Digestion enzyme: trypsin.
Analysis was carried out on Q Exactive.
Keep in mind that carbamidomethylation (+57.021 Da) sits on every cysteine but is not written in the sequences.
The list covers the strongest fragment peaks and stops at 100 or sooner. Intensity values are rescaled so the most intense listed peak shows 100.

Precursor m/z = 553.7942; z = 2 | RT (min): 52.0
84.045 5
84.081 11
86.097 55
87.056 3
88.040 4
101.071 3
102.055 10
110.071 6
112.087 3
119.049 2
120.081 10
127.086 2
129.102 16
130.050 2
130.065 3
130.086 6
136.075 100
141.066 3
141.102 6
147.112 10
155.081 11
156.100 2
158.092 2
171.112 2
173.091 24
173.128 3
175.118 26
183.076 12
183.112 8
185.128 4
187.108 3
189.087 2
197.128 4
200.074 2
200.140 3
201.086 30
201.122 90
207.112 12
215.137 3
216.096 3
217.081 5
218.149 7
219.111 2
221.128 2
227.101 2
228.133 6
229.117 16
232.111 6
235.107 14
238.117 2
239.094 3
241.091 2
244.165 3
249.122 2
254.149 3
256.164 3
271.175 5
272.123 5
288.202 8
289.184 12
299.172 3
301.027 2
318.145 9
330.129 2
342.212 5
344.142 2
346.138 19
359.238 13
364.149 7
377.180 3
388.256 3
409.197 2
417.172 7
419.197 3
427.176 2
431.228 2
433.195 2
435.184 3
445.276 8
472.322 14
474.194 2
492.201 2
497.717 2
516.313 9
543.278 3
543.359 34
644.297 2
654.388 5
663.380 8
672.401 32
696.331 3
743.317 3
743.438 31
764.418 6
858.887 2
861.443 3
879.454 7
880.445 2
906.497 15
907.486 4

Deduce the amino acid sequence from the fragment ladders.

Precursor at m/z 553.7942 and 2+, hence neutral mass 1105.574 Da.

y ions in order from the C-terminus, measured from water plus a proton (19.018):
y1 175.118: +156.100 = R
y2 288.202: +113.084 = L/I
y3 359.238: +71.036 = A
y4 472.322: +113.084 = L/I
y5 543.359: +71.037 = A
y6 672.401: +129.042 = E
y7 743.438: +71.037 = A
y8 906.497: +163.059 = Y
MH+ - last y ion: 200.08 = tentatively A + E, order unknown

The b-ion series, read from the N-terminus, with a start of 1.007 (one proton):
b2 201.086: +200.079 = tentatively A + E, order unknown
b3 364.149: +163.063 = Y
b4 435.184: +71.035 = A

The steps fix <200.079>YAEALALR, where a mass stands for residues that they leave open. Leu and Ile weigh the same, so both are written L.

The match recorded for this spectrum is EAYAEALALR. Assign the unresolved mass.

200.079: EA, 200.080 by calculation
Calculated mass 1105.577 Da; observed 1105.574 Da.

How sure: 99%
Annotation: 136.08 imm. Y, 86.10 imm. L/I, 543.36 y5, 672.40 y6, 743.44 y7, 201.09 b2, 175.12 y1, 173.09 a2, 346.14 b3-H2O, 906.50 y8, 472.32 y4, 235.11 AY internal, 359.24 y3, 183.08 b2-H2O, 207.11 AY-CO internal, 102.06 a1, 288.20 y2, 417.17 b4-H2O, 364.15 b3, 84.05 imm. E-H2O, 271.18 y2-NH3, 272.12 AEA internal, 342.21 y3-NH3, 654.39 y6-H2O, 185.13 AL internal, 112.09 imm. R-NH3, 256.16 ALA internal, 435.18 b4, 158.09 y1-NH3